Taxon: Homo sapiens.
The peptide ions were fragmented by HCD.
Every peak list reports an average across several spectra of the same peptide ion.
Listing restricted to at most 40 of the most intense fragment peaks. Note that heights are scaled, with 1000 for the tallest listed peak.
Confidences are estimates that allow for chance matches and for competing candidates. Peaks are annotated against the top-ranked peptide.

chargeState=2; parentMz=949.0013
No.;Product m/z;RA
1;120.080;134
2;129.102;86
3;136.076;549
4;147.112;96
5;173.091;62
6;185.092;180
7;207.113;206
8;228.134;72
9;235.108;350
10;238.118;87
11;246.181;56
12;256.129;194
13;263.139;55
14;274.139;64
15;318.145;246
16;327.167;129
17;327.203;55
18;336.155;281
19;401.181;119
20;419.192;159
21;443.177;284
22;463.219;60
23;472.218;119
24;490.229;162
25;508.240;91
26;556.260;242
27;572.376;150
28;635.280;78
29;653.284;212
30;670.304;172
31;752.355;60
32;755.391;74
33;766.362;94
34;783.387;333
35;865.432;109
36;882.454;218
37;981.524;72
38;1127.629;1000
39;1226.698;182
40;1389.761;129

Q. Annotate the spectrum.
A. 129.102 (y1-H2O), 136.076 (imm Y), 147.112 (y1), 173.091 (int(AT)), 185.092 (int(PS)), 207.113 (a2), 228.134 (int(IN)), 235.108 (b2), 246.181 (y2), 256.129 (int(ATT-H2O)), 263.139 (int(YV)), 274.139 (int(ATT)), 318.145 (b3-H2O), 327.203 (int(NLV)), 336.155 (b3), 419.192 (b4-H2O), 443.177 (int(PSEE)), 490.229 (b5-H2O), 508.240 (b5), 556.260 (int(PSEEI)), 572.376 (y5), 670.304 (int(PSEEIN)), 752.355 (b7-H2O), 1127.629 (y10), 1226.698 (y11), 1389.761 (y12)

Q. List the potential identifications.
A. YATTAYVPSEEINLVVK (prob. 99%)

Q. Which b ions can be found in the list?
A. b2, b3 and b5.

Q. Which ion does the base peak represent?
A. Ion: y10. m/z: 1127.629. Corresponds to the last 10 residues (PSEEINLVVK), charge 1+.

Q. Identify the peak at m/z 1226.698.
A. The ion observed at m/z 1226.698 is y11. It represents the last 11 residues (VPSEEINLVVK), charge 1+.

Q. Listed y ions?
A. y1, y2, y5, y10, y11 and y12.